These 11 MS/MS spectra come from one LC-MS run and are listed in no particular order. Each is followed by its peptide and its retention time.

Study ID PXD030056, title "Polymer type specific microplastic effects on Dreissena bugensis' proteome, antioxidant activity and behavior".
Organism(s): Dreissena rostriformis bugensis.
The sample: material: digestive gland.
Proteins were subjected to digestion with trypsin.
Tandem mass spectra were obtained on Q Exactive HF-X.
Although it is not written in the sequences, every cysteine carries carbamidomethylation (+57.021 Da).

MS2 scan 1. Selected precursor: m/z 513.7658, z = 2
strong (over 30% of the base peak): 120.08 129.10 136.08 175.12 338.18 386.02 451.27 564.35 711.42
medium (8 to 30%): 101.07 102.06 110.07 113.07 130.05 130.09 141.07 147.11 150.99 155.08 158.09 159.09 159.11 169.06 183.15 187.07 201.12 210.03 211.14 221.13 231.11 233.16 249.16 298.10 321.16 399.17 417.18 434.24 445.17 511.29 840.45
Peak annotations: 175.12 (y1), 338.18 (y2), 451.27 (y3), 564.35 (y4), 711.42 (y5), 840.45 (y6), 187.07 (b2), 158.09 (y1-NH3), 321.16 (y2-NH3), 434.24 (y3-NH3), 169.06 (b2-H2O), 298.10 (b3-H2O), 445.17 (b4-H2O), 102.06 (a1), 120.08 (F immonium), 136.08 (Y immonium)
Suggested sequence: EGEFILYR [0.99]
RT (min): 89.6

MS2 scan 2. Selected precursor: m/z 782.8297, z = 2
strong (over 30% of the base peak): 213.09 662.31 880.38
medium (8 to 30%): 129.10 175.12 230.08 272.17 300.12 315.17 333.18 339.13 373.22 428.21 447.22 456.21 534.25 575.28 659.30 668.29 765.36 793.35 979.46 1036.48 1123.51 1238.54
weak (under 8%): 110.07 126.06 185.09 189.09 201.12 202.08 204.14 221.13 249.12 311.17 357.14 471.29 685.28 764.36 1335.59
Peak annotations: 175.12 (y1), 272.17 (y2), 373.22 (y3), 575.28 (y5), 662.31 (y6), 793.35 (y7), 880.38 (y8), 979.46 (y9), 1036.48 (y10), 1123.51 (y11), 1238.54 (y12), 1335.59 (y13), 668.29 (y13 2+), 230.08 (b3), 685.28 (b8), 659.30 (y13-H2O 2+), 202.08 (a3), 185.09 (int DP-CO), 213.09 (int DP), 300.12 (int PDS), 357.14 (int PDSG), 456.21 (int PDSGV)
Suggested sequence: GGDPDSGVSMSSDTPR [0.99]
RT (min): 53.2

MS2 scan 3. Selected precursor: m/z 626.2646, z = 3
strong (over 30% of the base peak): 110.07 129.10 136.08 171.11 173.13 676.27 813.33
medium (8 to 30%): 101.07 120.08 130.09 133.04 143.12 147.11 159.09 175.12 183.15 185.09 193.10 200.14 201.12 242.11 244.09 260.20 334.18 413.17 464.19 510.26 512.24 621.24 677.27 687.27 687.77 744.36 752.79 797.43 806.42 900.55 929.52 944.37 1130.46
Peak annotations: 464.19 (y3), 676.27 (y5), 813.33 (y6), 944.37 (y7), 1130.46 (y8), 687.27 (y10 2+), 752.79 (y11 2+), 171.11 (b2), 621.24 (y9-NH3 2+), 143.12 (a2), 244.09 (int DQ), 101.07 (Q immonium), 110.07 (H immonium), 133.04 (C(cam) immonium), 159.09 (W immonium), 687.77 (y10 2+ isotope)
Suggested sequence: LGTTMDQWMHPDRCE [0.99]
RT (min): 86.9

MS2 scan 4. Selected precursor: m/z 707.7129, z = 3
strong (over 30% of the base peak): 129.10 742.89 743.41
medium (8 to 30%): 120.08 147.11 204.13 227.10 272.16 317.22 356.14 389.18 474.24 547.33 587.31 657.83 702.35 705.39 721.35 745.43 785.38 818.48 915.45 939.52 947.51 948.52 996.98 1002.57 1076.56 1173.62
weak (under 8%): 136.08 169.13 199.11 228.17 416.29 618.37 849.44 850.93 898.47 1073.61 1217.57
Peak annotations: 147.11 (y1), 204.13 (y2), 317.22 (y3), 416.29 (y4), 547.33 (y5), 618.37 (y6), 705.39 (y7), 818.48 (y8), 947.51 (y9), 1076.56 (y10), 1173.62 (y11), 587.31 (y11 2+), 228.17 (b2), 948.52 (b9), 129.10 (y1-H2O), 272.16 (int ISA), 356.14 (int PEE), 389.18 (int SAMV), 120.08 (F immonium)
Suggested sequence: VKGTDKTFAPEEISAMVLGK [0.99]
RT (min): 102.5

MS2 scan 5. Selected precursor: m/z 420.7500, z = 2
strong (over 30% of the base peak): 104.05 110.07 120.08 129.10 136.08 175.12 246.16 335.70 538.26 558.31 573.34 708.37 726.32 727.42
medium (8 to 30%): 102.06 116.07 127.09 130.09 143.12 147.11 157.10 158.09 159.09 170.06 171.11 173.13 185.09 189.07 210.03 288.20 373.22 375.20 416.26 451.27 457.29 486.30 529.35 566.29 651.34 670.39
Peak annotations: 175.12 (y1), 373.22 (y3), 486.30 (y4), 573.34 (y5), 670.39 (y6), 335.70 (y6 2+), 171.11 (b2), 158.09 (y1-NH3), 143.12 (a2)
Suggested sequence: IGPSITPR [0.99]
RT (min): 54.2

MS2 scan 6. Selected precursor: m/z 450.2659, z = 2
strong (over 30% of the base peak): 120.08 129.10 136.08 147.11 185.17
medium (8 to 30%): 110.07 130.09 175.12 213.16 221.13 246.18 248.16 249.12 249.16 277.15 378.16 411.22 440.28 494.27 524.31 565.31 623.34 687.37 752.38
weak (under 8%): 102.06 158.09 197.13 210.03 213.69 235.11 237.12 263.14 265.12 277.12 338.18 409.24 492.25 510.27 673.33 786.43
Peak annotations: 147.11 (y1), 248.16 (y2), 411.22 (y3), 524.31 (y4), 687.37 (y5), 786.43 (y6), 213.16 (b2), 129.10 (y1-H2O), 130.09 (y1-NH3), 185.17 (a2), 237.12 (int YT-CO), 249.16 (int YL-CO), 263.14 (int VY), 265.12 (int YT), 277.15 (int YL), 136.08 (Y immonium)
Suggested sequence: LVYLYTK [0.99]
RT (min): 70.8

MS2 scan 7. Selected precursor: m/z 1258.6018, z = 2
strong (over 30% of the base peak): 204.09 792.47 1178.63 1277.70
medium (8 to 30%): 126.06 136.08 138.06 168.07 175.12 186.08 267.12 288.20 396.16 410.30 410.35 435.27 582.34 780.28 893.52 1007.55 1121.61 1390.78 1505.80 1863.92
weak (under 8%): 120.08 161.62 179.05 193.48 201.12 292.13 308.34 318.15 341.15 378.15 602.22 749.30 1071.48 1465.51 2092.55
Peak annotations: 175.12 (y1), 288.20 (y2), 435.27 (y3), 582.34 (y4), 792.47 (y6), 893.52 (y7), 1121.61 (y9), 1178.63 (y10), 1277.70 (y11), 1390.78 (y12), 1505.80 (y13), 396.16 (b3), 378.15 (b3-H2O), 267.12 (a2), 120.08 (F immonium), 136.08 (Y immonium)
Suggested sequence: MYTEEGNWDIVGNNTPIFFIR [0.99]
RT (min): 163.1

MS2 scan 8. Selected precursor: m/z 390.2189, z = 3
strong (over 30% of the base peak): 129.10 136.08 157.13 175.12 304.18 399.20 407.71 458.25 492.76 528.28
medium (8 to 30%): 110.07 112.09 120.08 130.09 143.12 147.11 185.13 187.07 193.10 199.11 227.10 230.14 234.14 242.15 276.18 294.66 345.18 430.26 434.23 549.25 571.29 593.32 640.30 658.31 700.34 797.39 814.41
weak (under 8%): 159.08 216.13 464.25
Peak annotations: 175.12 (y1), 230.14 (y3 2+), 294.66 (y4 2+), 814.41 (y6), 407.71 (y6 2+), 464.25 (y7 2+), 492.76 (y8 2+), 528.28 (y9 2+), 185.13 (b2), 242.15 (b3), 571.29 (y4-NH3), 700.34 (y5-NH3), 797.39 (y6-NH3), 399.20 (y6-NH3 2+), 157.13 (a2), 199.11 (int PE-CO), 227.10 (int PE), 640.30 (int PEEQR), 112.09 (R-NH3 immonium)
Suggested sequence: LAGLPEEQRR [0.99]
RT (min): 43.9

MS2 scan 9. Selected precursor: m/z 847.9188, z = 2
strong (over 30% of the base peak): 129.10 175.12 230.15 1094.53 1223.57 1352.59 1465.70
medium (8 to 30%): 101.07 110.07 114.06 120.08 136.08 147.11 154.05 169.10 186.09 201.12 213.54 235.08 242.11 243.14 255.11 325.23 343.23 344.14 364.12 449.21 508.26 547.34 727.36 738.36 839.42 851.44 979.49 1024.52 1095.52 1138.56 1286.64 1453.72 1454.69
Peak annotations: 175.12 (y1), 508.26 (y3), 738.36 (y5), 851.44 (y6), 979.49 (y7), 1094.53 (y8), 1223.57 (y9), 1465.70 (y11), 230.15 (b2), 343.23 (b3), 325.23 (b3-H2O), 839.42 (precursor-NH3 2+), 243.14 (int LE), 101.07 (Q immonium), 120.08 (F immonium)
Suggested sequence: TKLEEDQLTEWFR [0.99]
RT (min): 106.8

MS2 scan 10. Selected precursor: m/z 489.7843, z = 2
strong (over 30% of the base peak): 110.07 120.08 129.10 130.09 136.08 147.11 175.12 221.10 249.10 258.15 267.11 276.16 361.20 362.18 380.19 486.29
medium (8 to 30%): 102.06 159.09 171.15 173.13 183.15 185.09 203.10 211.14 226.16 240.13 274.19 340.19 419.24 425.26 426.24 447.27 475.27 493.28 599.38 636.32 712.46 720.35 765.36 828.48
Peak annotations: 147.11 (y1), 276.16 (y2), 486.29 (y4), 599.38 (y5), 712.46 (y6), 425.26 (y7 2+), 267.11 (b2), 380.19 (b3), 493.28 (b4), 129.10 (y1-H2O), 130.09 (y1-NH3), 258.15 (y2-H2O), 249.10 (b2-H2O), 362.18 (b3-H2O), 475.27 (b4-H2O), 102.06 (a1), 183.15 (int IP-CO), 211.14 (int IP), 340.19 (int PIE), 110.07 (H immonium)
Suggested sequence: EHLIPIEK [0.99]
RT (min): 54.9

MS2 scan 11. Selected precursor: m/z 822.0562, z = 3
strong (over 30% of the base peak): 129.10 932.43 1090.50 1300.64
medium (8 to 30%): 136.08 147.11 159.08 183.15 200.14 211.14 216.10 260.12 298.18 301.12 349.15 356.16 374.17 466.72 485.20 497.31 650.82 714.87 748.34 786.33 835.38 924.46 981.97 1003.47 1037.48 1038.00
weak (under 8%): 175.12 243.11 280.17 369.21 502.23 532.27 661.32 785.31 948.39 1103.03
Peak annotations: 147.11 (y1), 532.27 (y4), 661.32 (y5), 748.34 (y6), 835.38 (y7), 932.43 (y8), 466.72 (y8 2+), 1003.47 (y9), 1090.50 (y10), 1300.64 (y12), 650.82 (y12 2+), 714.87 (y13 2+), 924.46 (y17 2+), 981.97 (y18 2+), 1103.03 (y20 2+), 159.08 (b2), 260.12 (b3), 374.17 (b4), 502.23 (b5), 129.10 (y1-H2O), 1037.48 (y19-NH3 2+), 356.16 (b4-H2O), 485.20 (b5-NH3), 785.31 (b8-NH3), 183.15 (int PI-CO), 200.14 (int AK), 211.14 (int PI), 216.10 (int TN), 243.11 (int NQ), 280.17 (int PIS-H2O), 298.18 (int PIS), 301.12 (int QDG), 349.15 (int GQY), 369.21 (int PISA), 136.08 (Y immonium)
Suggested sequence: TGTNQDGQYAKPISAPSSEQQEK [0.99]
RT (min): 47.2